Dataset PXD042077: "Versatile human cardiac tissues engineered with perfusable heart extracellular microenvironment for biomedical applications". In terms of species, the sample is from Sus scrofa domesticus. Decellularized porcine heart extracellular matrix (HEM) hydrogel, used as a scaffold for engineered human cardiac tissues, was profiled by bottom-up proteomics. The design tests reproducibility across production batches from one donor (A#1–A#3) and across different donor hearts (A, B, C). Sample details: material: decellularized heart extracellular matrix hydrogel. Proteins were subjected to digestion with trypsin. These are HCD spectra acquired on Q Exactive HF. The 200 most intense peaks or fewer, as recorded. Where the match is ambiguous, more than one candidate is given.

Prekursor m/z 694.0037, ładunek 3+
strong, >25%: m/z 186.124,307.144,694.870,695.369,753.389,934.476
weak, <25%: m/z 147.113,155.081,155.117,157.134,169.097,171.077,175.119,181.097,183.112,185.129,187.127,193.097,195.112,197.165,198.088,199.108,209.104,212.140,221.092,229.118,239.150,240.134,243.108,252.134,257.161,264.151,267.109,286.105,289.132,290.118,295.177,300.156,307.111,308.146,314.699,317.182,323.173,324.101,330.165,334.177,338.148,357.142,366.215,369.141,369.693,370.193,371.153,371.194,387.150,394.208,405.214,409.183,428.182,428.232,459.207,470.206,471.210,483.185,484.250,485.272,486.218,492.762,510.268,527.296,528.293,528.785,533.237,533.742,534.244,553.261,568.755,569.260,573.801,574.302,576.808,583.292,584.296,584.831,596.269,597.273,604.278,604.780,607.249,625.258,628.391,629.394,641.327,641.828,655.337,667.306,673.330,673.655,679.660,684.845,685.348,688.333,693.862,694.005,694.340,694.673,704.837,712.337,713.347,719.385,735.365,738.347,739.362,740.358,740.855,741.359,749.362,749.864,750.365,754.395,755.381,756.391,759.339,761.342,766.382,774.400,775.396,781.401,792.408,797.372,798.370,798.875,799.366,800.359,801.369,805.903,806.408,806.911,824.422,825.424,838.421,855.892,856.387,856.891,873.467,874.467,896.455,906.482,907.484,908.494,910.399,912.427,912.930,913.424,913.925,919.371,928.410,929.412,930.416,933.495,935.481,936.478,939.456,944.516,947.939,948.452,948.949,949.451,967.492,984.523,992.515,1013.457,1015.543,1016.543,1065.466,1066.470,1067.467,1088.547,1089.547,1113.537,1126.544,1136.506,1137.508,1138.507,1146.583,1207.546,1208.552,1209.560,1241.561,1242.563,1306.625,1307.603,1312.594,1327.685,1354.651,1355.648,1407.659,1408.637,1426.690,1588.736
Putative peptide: [+57.0215]-KALDSTTVAAHESEIYC[+57.0215]K, probability 0.85; K[+57.0215]ALDSTTVAAHESEIYC[+57.0215]K, probability 0.05
The peaks do not settle the modification site.
Molecular formula: C88H142N24O32S
Monoisotopic mass: 2078.9943 Da
Error: -2.4 ppm
Intensity explained: 48%
Bond coverage: 16 of 17
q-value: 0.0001
Observed mass: 2078.989 Da
Order not fixed by the main ion series: S5-T6
Assignments (top candidate): 186.124 = b1 | 307.144 = y2 | 470.206 = y3 | 1207.546 = y10 | 799.366 = y6 | 928.410 = y7 | 1065.466 = y8 | 1136.506 = y9 | 912.930 = y16 2+ 13C | 749.362 = b14 2+ | 1208.552 = y10 13C | 694.340 = precursor 3+ 13C | 533.237 = y8 2+ | 1066.470 = y8 13C | 240.134 = b2-NH3 | 912.427 = y16 2+ | 929.412 = y7 13C | 749.864 = b14 2+ 13C | 147.113 = y1 | 533.742 = y8 2+ 13C | 856.387 = y15 2+ 13C | 1137.508 = y9 13C | 740.358 = b14-H2O 2+ | 798.370 = y14 2+ | 855.892 = y15 2+ | 873.467 = b8 | 694.673 = precursor 3+ 13C2 | 774.400 = b7 | 157.134 = internal-AL-CO | 583.292 = y4 | 947.939 = y17 2+ | 694.005 = precursor 3+ | 756.391 = b7-H2O | 913.424 = y16 2+ 13C2 | 471.210 = y3 13C | 1306.625 = y11 | 289.132 = y2-H2O | 1015.543 = b10 | 1209.560 = y10 13C2 | 267.109 = internal-HE | 750.365 = b14 2+ 13C2 | 239.150 = b2-H2O | 856.891 = y15 2+ 13C2 | 688.333 = precursor-NH3 3+ | 641.327 = b12 2+ | 290.118 = y2-NH3 | 712.337 = y5 | 806.911 = b15 2+ 13C2 | 641.828 = b12 2+ 13C | 930.416 = y7 13C2 | 1407.659 = y12 | 604.278 = y10 2+ | 1067.467 = y8 13C2 | 485.272 = b4 | 741.359 = b14-H2O 2+ 13C2 | 805.903 = b15 2+ | 568.755 = y9 2+ | 576.808 = b11 2+ | 257.161 = b2 | 324.101 = internal-YC[+57.0215] | 740.855 = b14-H2O 2+ 13C | 308.146 = y2 13C | 874.467 = b8 13C | 1138.507 = y9 13C2 | 806.408 = b15 2+ 13C | 187.127 = b1 13C | 798.875 = y14 2+ 13C | 1016.543 = b10 13C | 209.104 = internal-AH | 534.244 = y8 2+ 13C2 | 684.845 = b13 2+ | 910.399 = y7-H2O | 655.337 = b6-H2O | 300.156 = internal-ALD | 584.296 = y4 13C | 483.185 = internal-HESE | 229.118 = internal-LD | 685.348 = b13 2+ 13C | 913.925 = y16 2+ 13C3 | 409.183 = internal-AAHE | 604.780 = y10 2+ 13C | 330.165 = internal-SEI | 569.260 = y9 2+ 13C | 185.129 = internal-AL | 338.148 = internal-AHE | 459.207 = internal-ESEI | 428.232 = b8-H2O 2+ | 944.516 = b9 | 713.347 = y5 13C